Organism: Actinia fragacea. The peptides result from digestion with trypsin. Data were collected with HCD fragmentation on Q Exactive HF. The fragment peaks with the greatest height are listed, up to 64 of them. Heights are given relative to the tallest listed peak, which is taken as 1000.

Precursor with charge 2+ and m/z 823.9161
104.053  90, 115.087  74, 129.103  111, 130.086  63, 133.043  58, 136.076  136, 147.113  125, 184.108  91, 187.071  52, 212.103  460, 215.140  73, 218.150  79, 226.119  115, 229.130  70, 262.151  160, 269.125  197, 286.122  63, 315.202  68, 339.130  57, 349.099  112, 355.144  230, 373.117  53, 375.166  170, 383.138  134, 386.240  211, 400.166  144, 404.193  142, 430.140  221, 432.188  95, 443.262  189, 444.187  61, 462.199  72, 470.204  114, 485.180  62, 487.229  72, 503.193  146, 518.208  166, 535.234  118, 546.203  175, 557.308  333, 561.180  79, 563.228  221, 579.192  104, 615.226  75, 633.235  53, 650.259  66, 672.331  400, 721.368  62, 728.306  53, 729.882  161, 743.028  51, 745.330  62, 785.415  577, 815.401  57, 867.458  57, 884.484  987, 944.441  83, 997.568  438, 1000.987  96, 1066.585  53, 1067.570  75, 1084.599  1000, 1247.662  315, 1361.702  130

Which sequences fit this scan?
MGPNYSIVLDNGPAAK
Certainty: very strong

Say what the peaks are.
| m/z | ion |
|---|---|
| 1084.60 | y11 |
| 884.48 | y9 |
| 785.42 | y8 |
| 212.10 | PN internal |
| 997.57 | y10 |
| 672.33 | y7 |
| 557.31 | y6 |
| 1247.66 | y12 |
| 563.23 | b5 |
| 386.24 | y4 |
| 269.13 | GPN internal |
| 443.26 | y5 |
| 546.20 | b5-NH3 |
| 375.17 | PNY internal |
| 729.88 | y14++ |
| 400.17 | b4 |
| 136.08 | immonium Y |
| 383.14 | b4-NH3 |
| 1361.70 | y13 |
| 147.11 | y1 |
| 535.23 | a5 |
| 226.12 | GPA internal |
| 129.10 | y1-H2O |
| 432.19 | GPNY internal |
| 184.11 | PN-CO internal |
| 104.05 | immonium M |
| 218.15 | y2 |
| 1067.57 | y11-NH3 |
| 462.20 | PNYS internal |
| 650.26 | b6 |
| 286.12 | b3 |
| 130.09 | y1-NH3 |
| 721.37 | y14-NH3++ |
| 745.33 | b7-H2O |
| 867.46 | y9-NH3 |
| 815.40 | p-NH3++ |
| 1066.59 | y11-H2O |
| 633.24 | b6-NH3 |

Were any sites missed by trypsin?
No, none.